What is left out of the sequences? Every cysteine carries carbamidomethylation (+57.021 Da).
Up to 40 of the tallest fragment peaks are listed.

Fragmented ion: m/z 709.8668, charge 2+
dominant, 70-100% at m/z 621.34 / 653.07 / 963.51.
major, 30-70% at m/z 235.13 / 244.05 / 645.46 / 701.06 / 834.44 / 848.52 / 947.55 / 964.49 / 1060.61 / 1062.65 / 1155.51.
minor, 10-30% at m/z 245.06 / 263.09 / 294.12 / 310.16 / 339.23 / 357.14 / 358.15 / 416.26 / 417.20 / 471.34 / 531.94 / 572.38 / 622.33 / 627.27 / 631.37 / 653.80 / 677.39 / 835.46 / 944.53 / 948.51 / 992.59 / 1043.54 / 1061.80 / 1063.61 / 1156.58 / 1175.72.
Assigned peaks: 416.26 y4, 572.38 y5 +R, 848.52 y7 +YL, 963.51 y8 +D, 1062.65 y9 +V, 531.94 y9++, 1175.72 y10 +L, 645.46 y11++ +N, 244.05 b2 +EN, 357.14 b3 +L, 339.23 b3-H2O, 701.06 parent-H2O++, 964.49 y8 iso1, 1063.61 y9 iso1
First choice: ENLVDYLRPDGK (confident)
Mods: none
Calculated monoisotopic mass: 1417.7201 Da
Precursor error: -0.8 ppm
Intensity explained: 40%
Backbone bonds with an ion: 7 of 11
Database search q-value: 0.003
Precursor neutral mass: 1417.719 Da

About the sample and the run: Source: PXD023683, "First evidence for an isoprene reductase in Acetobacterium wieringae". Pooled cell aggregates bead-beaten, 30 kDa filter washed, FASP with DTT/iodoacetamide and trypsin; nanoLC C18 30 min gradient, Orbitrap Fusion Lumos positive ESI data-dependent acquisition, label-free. Experimental condition: organism: enrichment culture (Acetobacterium wieringae and Comamonas sp.); material: cells; medium: H2/bicarbonate minimal medium; treatment: isoprene; time: 10 days. The protease used was trypsin. Instrument and fragmentation method: Orbitrap Fusion Lumos, HCD. Low-resolution MS/MS; allow 0.5 m/z on fragment masses.